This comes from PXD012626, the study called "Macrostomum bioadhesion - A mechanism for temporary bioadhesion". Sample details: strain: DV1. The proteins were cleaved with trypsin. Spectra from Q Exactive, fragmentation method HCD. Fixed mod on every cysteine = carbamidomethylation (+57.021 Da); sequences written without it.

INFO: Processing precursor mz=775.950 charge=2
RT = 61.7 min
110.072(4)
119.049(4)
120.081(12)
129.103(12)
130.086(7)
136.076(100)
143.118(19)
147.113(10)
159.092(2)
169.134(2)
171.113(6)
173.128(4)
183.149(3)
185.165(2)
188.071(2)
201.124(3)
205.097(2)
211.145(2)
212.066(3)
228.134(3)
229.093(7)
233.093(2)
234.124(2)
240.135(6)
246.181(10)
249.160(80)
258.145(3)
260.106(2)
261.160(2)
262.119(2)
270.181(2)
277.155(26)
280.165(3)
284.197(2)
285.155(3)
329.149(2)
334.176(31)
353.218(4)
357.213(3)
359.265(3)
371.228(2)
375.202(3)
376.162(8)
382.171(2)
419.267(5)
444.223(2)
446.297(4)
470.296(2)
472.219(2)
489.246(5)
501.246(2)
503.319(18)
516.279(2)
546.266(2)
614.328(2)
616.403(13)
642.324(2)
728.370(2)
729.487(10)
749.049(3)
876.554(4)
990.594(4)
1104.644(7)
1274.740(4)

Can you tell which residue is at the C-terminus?
Lysine, K.

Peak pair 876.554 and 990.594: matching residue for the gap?
For a gap of 114.040, the match is asparagine (N), with residue mass 114.043.

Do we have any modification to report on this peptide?
No modification to report.

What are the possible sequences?
YLGINNFLLGSLVK
Confidence: 99%

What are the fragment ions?
147.113	y1
246.181	y2
359.265	y3
446.297	y4
503.319	y5
616.403	y6
729.487	y7
876.554	y8
990.594	y9
1104.644	y10
1274.740	y12
277.155	b2
334.176	b3
129.103	y1-H2O
130.086	y1-NH3
249.160	a2
143.118	int LG-CO
171.113	int LG
173.128	int SL-CO
201.124	int SL
228.134	int IN
229.093	int NN
234.124	int NF-CO
240.135	int LGS-H2O
258.145	int LGS
261.160	int FL
262.119	int NF
284.197	int LGI
285.155	int GIN
357.213	int GSLV
371.228	int LLGS
375.202	int NFL
376.162	int NNF
489.246	int INNF
120.081	immonium F
136.076	immonium Y

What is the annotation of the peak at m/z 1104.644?
You are looking at y10 at m/z 1104.644, which corresponds to the last 10 residues (NNFLLGSLVK), charge 1+.

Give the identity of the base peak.
m/z 136.076 corresponds to immonium Y, i.e. the immonium ion of tyrosine.